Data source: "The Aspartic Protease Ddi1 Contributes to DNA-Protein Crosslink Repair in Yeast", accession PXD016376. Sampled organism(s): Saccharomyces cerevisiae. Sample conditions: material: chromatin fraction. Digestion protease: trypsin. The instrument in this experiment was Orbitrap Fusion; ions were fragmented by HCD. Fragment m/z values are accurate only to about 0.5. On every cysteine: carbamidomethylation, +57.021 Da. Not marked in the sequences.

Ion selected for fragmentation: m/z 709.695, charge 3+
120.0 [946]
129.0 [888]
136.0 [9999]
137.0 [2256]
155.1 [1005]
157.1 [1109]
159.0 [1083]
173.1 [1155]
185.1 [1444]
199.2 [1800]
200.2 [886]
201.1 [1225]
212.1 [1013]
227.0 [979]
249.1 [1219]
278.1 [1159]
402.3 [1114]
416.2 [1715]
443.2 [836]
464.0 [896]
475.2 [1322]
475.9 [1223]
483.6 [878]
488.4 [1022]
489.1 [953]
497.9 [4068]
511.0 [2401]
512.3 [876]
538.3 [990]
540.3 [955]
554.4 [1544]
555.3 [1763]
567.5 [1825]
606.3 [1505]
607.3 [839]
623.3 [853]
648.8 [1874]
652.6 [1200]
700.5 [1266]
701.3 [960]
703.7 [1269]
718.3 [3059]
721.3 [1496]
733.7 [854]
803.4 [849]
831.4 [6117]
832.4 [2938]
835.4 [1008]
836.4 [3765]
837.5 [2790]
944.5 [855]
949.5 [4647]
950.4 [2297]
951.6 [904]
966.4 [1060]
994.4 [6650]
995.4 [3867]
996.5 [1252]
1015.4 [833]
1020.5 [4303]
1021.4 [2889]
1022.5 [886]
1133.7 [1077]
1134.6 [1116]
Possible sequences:
- GR(+10)DSEYLYLALDDDR(+10)LGK(+8): confident, 99%
PTMs: a heavy SILAC label on R2, a heavy SILAC label on R15 and a heavy SILAC label on K18
Calculated mass: 2126.0638 Da
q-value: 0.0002
From protein: rRNA biogenesis protein RRP5 (RRP5, Q05022)
Species: Saccharomyces cerevisiae
Fragment ions:
136.0 → imm Y
155.1 → y1
212.1 → y2
278.1 → b5^2
416.2 → b7^2
475.2 → y8^2
497.9 → b8^2
511.0 → y9^2
554.4 → b9^2
555.3 → b5
567.5 → y10^2
606.3 → y5
648.8 → y11^2
718.3 → b6
721.3 → y6
803.4 → a7
831.4 → b7
832.4 → b7 isotope
836.4 → y7
949.5 → y8
950.4 → y8 isotope
994.4 → b8
995.4 → b8 isotope
1020.5 → y9
1021.4 → y9 isotope
1133.7 → y10